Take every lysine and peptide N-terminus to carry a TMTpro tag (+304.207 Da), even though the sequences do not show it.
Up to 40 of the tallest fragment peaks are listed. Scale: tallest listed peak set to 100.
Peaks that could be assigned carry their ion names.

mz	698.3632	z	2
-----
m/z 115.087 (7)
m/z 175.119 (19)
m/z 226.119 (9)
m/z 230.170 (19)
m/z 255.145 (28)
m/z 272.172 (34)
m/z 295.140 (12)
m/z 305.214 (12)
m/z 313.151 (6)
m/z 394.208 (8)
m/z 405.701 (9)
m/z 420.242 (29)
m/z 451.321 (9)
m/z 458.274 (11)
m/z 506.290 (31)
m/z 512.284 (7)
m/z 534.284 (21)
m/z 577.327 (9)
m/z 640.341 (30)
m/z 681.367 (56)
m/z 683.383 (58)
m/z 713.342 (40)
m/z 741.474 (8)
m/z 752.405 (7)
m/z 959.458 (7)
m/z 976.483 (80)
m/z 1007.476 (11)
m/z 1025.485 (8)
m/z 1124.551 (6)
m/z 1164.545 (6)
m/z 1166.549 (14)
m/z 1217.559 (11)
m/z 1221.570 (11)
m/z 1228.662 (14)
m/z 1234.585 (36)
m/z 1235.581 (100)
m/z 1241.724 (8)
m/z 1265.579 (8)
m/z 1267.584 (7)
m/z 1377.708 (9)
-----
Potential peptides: unknown
Precursor neutral mass: 1394.712 Da

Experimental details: Organism of origin: Mus musculus. Experimental condition: strain: C57BL/6J; genotype: wild type; mixed in run: ages 6, 15, 24 and 30 months. Proteolytic enzyme: trypsin. Acquired on Orbitrap Fusion Lumos.